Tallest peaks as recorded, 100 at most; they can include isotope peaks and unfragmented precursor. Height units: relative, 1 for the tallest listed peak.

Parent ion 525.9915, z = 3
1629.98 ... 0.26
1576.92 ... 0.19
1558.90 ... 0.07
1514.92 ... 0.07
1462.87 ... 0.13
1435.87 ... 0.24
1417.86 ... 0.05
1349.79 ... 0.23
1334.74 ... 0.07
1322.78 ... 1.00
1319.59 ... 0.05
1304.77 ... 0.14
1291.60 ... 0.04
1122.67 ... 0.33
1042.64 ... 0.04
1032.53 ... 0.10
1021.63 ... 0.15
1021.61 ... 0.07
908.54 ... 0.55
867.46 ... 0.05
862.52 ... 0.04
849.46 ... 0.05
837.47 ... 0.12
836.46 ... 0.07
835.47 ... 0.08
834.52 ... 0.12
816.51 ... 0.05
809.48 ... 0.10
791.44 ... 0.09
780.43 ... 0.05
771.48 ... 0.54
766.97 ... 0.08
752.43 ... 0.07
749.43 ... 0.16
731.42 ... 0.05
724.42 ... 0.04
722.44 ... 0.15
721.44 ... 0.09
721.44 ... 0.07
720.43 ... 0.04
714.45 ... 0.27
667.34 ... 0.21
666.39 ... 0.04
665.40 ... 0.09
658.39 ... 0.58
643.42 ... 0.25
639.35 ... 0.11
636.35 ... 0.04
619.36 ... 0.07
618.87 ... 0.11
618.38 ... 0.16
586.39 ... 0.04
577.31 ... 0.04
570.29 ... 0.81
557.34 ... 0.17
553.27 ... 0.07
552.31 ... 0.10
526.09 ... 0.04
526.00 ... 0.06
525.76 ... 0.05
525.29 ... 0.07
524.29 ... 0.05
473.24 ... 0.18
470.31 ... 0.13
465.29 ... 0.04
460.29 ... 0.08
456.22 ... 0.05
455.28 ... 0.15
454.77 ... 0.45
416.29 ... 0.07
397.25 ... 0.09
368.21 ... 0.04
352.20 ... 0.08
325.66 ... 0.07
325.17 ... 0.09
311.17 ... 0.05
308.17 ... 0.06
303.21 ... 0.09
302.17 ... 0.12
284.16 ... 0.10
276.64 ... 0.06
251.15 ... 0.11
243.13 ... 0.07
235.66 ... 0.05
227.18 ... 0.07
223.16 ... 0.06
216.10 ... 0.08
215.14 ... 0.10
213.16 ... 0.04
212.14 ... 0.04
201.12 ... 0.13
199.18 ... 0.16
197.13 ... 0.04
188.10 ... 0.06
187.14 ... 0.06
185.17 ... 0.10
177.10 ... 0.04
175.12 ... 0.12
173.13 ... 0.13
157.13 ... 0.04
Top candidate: LLIH(cam)QSLAGGIIGVK
Chance of being right: 30%
Alternative assignments: (cam)-LLIHQSLAGGIIGVK (5%)
Measured neutral mass: 1574.953 Da
Annotation (best match): 714.45 y8, 643.42 y7, 1349.79 y13, 199.18 a2, 749.43 b6, 1462.87 y14, 834.52 a7, 303.21 y3, 416.29 y4, 227.18 b2, 721.44 a6, 731.42 b6-H2O, 586.39 y6, 666.39 y13-H2O^2+, 862.52 b7, 1042.64 y11

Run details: The sample material stems from Homo sapiens. Digestion: trypsin. Analysis was carried out on Orbitrap Exploris 480. Processing: isotope clusters collapsed and converted to charge 1; other peaks left as measured.